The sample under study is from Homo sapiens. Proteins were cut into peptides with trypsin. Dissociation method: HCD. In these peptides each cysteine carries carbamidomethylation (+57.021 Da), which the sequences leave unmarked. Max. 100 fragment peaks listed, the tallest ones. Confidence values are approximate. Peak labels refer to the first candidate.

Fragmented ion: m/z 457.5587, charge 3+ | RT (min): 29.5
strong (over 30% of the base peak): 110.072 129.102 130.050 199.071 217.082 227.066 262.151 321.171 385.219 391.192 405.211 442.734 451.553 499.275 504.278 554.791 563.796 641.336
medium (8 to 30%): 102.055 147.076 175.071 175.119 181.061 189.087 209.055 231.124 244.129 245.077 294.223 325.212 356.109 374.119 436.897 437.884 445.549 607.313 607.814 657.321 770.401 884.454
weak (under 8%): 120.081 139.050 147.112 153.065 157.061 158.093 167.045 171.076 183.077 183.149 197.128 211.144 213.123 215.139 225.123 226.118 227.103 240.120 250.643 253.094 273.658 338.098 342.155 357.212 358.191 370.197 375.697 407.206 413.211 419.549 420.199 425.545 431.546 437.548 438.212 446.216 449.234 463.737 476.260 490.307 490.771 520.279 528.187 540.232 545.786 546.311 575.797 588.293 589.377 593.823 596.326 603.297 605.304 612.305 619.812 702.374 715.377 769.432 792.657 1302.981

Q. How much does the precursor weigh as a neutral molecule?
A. Using (m/z − 1.00728) × 3, the mass is 1369.654 Da.

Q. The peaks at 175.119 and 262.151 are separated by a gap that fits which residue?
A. Subtraction gives 87.032, which matches the residue mass of serine (S) (87.032).

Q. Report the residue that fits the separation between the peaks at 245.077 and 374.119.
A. A difference of 129.042 is observed; it matches glutamate (E), residue mass 129.043.

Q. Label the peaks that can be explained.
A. 102.055: imm E; 110.072: imm H; 130.050: a1; 158.093: y1-NH3; 175.119: y1; 217.082: a2; 227.066: b2-H2O; 244.129: y4-NH3 2+; 245.077: b2; 262.151: y2; 321.171: y5 2+; 356.109: b3-H2O; 357.212: int(LDK); 374.119: b3; 385.219: y6 2+; 391.192: y3; 405.211: y10 3+; 442.734: y7 2+; 451.553: p-H2O 3+; 499.275: y8 2+; 504.278: y4; 554.791: y9-H2O 2+; 563.796: y9 2+; 607.313: y10 2+; 607.814: y10 2+ isotope; 641.336: y5; 769.432: y6; 884.454: y7

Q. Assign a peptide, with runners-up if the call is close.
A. (+42.01)-DSELDKHLESR
How sure: near certain, 99%